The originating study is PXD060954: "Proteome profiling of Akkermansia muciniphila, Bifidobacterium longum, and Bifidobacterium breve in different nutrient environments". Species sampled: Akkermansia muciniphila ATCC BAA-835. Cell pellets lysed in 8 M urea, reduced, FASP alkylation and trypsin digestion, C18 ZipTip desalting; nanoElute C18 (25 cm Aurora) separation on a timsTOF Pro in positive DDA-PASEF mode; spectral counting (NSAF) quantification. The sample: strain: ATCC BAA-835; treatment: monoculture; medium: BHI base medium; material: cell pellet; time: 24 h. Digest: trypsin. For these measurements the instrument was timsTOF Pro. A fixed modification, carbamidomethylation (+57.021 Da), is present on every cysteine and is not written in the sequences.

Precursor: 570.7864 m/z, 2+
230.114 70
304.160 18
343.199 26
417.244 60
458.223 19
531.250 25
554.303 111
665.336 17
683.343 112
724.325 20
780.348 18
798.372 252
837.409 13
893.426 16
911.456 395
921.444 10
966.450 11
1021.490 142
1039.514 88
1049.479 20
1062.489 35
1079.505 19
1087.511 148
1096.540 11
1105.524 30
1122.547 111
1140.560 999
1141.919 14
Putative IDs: {"TQLDEHLER": "secure"}
Elemental formula: C47H77N15O18
Calculated monoisotopic mass: 1139.5571 Da
Bonds covered: 8 of 8
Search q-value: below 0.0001
Source protein: Threonine--tRNA ligase (thrS, B2UMJ4)
Position in protein: 187-195
Precursor neutral mass: 1139.558 Da
Order not shown by the fragments: none
Fragment ions:
- y2, 304.160
- y3, 417.244
- y4, 554.303
- y5, 683.343
- y6, 798.372
- y7, 911.456
- y8, 1039.514
- b2, 230.114
- b3, 343.199
- b4, 458.223
- b6, 724.325
- b7, 837.409
- b8, 966.450
- y5-H2O, 665.336
- precursor, 1140.560